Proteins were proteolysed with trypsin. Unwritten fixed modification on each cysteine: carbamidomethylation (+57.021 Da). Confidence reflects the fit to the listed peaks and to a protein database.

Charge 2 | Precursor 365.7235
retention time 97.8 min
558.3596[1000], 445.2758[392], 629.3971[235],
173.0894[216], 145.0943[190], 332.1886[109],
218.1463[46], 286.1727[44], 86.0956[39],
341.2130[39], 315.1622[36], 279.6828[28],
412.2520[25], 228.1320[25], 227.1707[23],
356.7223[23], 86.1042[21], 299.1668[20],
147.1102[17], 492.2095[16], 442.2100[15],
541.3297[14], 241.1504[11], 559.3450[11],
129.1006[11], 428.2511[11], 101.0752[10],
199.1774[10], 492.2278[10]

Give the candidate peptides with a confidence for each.
TAILNAK
Confidence in the match: confident, 99%

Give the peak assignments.
147.1102 [y1]; 218.1463 [y2]; 332.1886 [y3]; 445.2758 [y4]; 558.3596 [y5]; 279.6828 [y5++]; 629.3971 [y6]; 173.0894 [b2]; 286.1727 [b3]; 129.1006 [y1-H2O]; 315.1622 [y3-NH3]; 428.2511 [y4-NH3]; 541.3297 [y5-NH3]; 145.0943 [a2]; 356.7223 [parent-H2O++]; 199.1774 [internal IL-CO]; 227.1707 [internal IL]; 228.1320 [internal LN]; 299.1668 [internal LNA]; 341.2130 [internal ILN]; 412.2520 [internal AILN]; 86.0956 [imm. L/I]

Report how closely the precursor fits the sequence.
Theory gives m/z 365.7265; the error is then -8.3 ppm.

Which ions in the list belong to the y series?
y1, y2, y3, y4, y5 and y6.